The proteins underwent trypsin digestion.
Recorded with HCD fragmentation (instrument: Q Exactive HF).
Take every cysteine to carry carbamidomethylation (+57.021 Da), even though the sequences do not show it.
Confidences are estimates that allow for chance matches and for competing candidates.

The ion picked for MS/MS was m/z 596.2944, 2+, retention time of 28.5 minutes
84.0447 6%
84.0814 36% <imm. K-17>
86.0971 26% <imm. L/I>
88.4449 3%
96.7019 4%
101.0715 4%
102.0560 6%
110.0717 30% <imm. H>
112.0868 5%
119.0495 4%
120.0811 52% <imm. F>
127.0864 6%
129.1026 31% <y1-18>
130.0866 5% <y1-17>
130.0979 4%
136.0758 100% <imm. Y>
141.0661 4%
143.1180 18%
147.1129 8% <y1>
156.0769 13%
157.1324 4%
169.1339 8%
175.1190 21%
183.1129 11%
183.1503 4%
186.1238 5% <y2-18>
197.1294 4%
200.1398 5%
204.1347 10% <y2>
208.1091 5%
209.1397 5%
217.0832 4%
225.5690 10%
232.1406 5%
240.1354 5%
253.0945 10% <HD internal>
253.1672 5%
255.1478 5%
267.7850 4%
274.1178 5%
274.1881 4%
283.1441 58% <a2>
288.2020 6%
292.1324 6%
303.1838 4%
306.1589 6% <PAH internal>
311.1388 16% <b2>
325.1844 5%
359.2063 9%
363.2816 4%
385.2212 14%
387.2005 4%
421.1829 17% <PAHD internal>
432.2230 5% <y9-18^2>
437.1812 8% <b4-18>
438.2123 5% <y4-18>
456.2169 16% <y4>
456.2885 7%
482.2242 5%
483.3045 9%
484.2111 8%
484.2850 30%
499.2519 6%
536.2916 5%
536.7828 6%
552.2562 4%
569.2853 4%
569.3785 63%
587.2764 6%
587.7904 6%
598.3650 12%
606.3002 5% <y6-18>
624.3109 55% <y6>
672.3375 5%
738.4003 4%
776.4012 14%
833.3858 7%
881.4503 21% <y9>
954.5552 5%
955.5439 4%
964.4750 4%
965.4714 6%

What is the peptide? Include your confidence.
YFGSIPAHDGK
Chance of being right: 0.98
Alternatives: none in contention

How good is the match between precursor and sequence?
Using the theoretical m/z of 596.2933, one obtains an error of +1.9 ppm.

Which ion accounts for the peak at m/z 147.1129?
The peak at m/z 147.1129 is the ion y1, which here means the last residue (K), charge 1+.